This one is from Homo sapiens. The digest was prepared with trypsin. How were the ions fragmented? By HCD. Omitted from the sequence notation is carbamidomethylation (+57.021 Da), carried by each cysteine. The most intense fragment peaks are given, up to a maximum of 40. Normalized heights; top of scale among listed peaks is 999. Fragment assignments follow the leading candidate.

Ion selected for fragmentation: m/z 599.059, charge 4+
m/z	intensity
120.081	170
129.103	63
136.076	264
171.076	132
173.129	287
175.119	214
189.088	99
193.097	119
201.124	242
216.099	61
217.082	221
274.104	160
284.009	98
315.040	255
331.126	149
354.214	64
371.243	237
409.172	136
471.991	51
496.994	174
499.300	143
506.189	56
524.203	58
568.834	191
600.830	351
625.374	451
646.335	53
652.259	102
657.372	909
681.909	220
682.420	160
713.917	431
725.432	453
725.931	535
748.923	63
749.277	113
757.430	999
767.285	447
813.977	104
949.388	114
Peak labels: y1 +R 175.119 | y3 +PV 371.243 | y4 +Q 499.300 | y5 +M(ox) 646.335 | y10²⁺ 600.830 | y11²⁺ +I 657.372 | y12²⁺ +I 713.917 | y13²⁺ +S 757.430 | y14²⁺ +I 813.977 | b2 +TD 217.082 | b3 +G 274.104 | b5 +YS 524.203 | b7 +GA 652.259 | b8 +D 767.285 | y3-NH3 354.214 | y10-CH4SO²⁺ 568.834 | y11-CH4SO²⁺ 625.374 | y13-CH4SO²⁺ 725.432 | y13-NH3²⁺ 748.923 | b5-H2O 506.189 | b8-H2O 749.277 | b10-H2O 949.388 | a2 189.088 | IS-CO internal 173.129 | IS internal 201.124 | SGA internal 216.099 | SGAD internal 331.126 | imm Y 136.076 | y13-CH4SO²⁺ 13C 725.931
Suggested sequence: TDGYSGADISIIVRDALM(ox)QPVR, probability 0.99
Modifications: oxidation on M18 | Chemical formula: C102H169N29O35S | Calculated mass: 2392.2057 Da | Intensity explained: 83% | Bonds covered: 13 of 21 | Source protein: Vacuolar protein sorting-associated protein 4B (VPS4B, O75351) | Position in protein: 333-354 | Species: Homo sapiens